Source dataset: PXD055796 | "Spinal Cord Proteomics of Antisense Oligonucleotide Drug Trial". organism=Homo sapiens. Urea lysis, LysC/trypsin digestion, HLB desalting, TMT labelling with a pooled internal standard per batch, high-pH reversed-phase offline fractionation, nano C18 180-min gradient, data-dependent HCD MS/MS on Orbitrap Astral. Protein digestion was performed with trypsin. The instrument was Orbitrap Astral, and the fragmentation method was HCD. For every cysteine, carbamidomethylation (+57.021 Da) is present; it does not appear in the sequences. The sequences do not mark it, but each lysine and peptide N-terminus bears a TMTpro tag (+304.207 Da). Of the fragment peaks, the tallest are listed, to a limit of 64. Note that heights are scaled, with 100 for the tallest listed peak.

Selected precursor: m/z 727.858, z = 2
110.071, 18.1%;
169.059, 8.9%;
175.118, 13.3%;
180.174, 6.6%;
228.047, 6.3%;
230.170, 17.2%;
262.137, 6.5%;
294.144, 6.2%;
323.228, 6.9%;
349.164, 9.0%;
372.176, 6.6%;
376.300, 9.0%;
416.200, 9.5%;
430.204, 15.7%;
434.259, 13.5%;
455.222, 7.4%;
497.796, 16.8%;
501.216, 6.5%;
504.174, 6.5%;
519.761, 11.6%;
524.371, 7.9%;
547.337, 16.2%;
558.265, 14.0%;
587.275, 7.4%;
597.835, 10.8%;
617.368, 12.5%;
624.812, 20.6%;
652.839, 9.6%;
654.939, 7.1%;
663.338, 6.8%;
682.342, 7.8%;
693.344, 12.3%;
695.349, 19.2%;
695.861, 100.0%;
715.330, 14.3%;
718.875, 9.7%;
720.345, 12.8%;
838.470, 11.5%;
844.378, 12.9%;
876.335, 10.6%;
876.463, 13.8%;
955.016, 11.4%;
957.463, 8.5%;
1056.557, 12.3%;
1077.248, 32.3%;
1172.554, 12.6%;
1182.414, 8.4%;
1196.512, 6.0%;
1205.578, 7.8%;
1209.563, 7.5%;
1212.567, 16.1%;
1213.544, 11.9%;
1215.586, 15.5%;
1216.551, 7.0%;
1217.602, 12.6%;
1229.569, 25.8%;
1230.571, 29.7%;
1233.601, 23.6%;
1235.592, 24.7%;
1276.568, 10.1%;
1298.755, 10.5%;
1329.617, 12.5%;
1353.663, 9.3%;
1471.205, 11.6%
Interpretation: ELEEAM(+15.99)AGER
Certainty: 90%
Lower-ranked matches: none close
Calculated monoisotopic mass: 1453.7043 Da
Share of listed intensity explained: 21%
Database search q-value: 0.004
Source protein: Lamin-B2 (LMNB2, Q03252)
Protein's organism: Homo sapiens
Observed mass: 1453.701 Da
Ion assignments:
110.071, 18.1% [?];
169.059, 8.9% [?];
175.118, 13.3% [y1];
180.174, 6.6% [?];
228.047, 6.3% [?];
230.170, 17.2% [?];
262.137, 6.5% [?];
294.144, 6.2% [?];
323.228, 6.9% [?];
349.164, 9.0% [?];
372.176, 6.6% [?];
376.300, 9.0% [?];
416.200, 9.5% [?];
430.204, 15.7% [?];
434.259, 13.5% [b1];
455.222, 7.4% [?];
497.796, 16.8% [?];
501.216, 6.5% [?];
504.174, 6.5% [?];
519.761, 11.6% [?];
524.371, 7.9% [?];
547.337, 16.2% [b2];
558.265, 14.0% [?];
587.275, 7.4% [?];
597.835, 10.8% [?];
617.368, 12.5% [?];
624.812, 20.6% [?];
652.839, 9.6% [?];
654.939, 7.1% [?];
663.338, 6.8% [?];
682.342, 7.8% [?];
693.344, 12.3% [?];
695.349, 19.2% [?];
695.861, 100.0% [precursor-CH4SO++];
715.330, 14.3% [?];
718.875, 9.7% [?];
720.345, 12.8% [?];
838.470, 11.5% [?];
844.378, 12.9% [y8-CH4SO];
876.335, 10.6% [?];
876.463, 13.8% [b5];
955.016, 11.4% [?];
957.463, 8.5% [y9-CH4SO];
1056.557, 12.3% [?];
1077.248, 32.3% [?];
1172.554, 12.6% [?];
1182.414, 8.4% [?];
1196.512, 6.0% [?];
1205.578, 7.8% [?];
1209.563, 7.5% [?];
1212.567, 16.1% [?];
1213.544, 11.9% [?];
1215.586, 15.5% [?];
1216.551, 7.0% [?];
1217.602, 12.6% [?];
1229.569, 25.8% [?];
1230.571, 29.7% [?];
1233.601, 23.6% [?];
1235.592, 24.7% [?];
1276.568, 10.1% [?];
1298.755, 10.5% [?];
1329.617, 12.5% [?];
1353.663, 9.3% [?];
1471.205, 11.6% [?]